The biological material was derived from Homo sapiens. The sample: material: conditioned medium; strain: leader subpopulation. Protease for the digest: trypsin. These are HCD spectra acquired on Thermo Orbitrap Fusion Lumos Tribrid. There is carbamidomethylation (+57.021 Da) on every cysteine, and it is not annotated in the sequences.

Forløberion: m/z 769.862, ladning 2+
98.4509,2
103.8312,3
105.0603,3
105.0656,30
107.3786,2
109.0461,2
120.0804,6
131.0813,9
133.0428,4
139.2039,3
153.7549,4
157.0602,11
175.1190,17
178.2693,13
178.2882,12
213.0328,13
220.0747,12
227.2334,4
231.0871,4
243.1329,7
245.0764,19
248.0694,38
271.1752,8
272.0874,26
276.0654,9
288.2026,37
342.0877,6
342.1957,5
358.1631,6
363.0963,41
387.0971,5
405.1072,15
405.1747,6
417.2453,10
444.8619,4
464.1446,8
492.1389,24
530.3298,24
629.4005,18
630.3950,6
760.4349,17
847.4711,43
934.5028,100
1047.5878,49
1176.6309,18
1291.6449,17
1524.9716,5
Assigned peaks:
mz,ion
175.12,y1 +R
288.20,y2 +L
417.25,y3 +E
530.33,y4 +L
629.40,y5 +V
760.43,y6 +M
847.47,y7 +S
934.50,y8 +S
1047.59,y9 +L
1176.63,y10 +E
1291.64,y11 +D
248.07,b2 +SC
363.10,b3 +D
492.14,b4 +E
271.18,y2-NH3
220.07,a2
464.14,a4
243.13,EL internal
245.08,DE internal
276.07,CD internal
358.16,DEL internal
387.10,CDE-H2O internal
405.11,CDE internal
133.04,immonium C(cam)
Suggested sequence: SCDELSSMVLELR (confidence 0.99)
Elemental formula: C62H107N17O24S2
Calculated mass: 1537.7116 Da
Backbone bonds with an ion: 11 of 12
Protein: Thrombospondin-1 (THBS1, P07996)
Location: 273-285
Taxon: Homo sapiens
Precursor neutral mass: 1537.709 Da
Termini: one end was not made by the enzyme
Order taken from the database: S1-C2